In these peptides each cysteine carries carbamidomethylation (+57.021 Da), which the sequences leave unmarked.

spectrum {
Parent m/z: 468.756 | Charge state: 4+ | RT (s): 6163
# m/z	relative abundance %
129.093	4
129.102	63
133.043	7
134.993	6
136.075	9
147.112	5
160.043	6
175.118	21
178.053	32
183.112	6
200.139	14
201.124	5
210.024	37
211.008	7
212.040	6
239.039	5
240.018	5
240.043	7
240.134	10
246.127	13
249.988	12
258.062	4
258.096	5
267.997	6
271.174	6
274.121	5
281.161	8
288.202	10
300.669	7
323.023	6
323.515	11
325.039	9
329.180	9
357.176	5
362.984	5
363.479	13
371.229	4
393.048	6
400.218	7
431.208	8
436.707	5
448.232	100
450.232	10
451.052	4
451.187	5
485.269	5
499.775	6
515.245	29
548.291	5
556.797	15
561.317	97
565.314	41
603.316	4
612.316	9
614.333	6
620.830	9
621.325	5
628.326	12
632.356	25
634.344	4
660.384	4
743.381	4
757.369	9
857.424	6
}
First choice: AKEADIEKLNQALCLR
Estimated confidence: almost certain, 99%
Other candidates: none
PTMs: only the fixed ones
Calculated monoisotopic mass: 1870.9935 Da
Backbone bonds with an ion: 13 of 15
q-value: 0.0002
Protein match: Sperm-associated antigen 5 (SPAG5, Q96R06)
Location: 1022-1037
Species: Homo sapiens
Measured neutral mass: 1870.995 Da
Residues the ladder does not order: A1-K2, K8-L9
Matched peaks:
y1	175.118
y2	288.202
y3	448.232
y4	561.317
y4++	281.161
y5	632.356
b2	200.139
b3	329.180
b4	400.218
b5	515.245
b6	628.326
b7	757.369
b9++	499.775
b10++	556.797
b11++	620.830
y2-NH3	271.174
y3-NH3	431.208
y6-NH3	743.381
y7-NH3	857.424
y10-NH3++	614.333
b2-NH3	183.112
b10-NH3++	548.291
b11-NH3++	612.316
int LC-CO	246.127
int LC	274.121
int IEK	371.229
int EKLN	485.269
Imm-C(cam)	133.043

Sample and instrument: Species in the dataset: Homo sapiens and Mus musculus. Digestion: trypsin. Run on Q Exactive.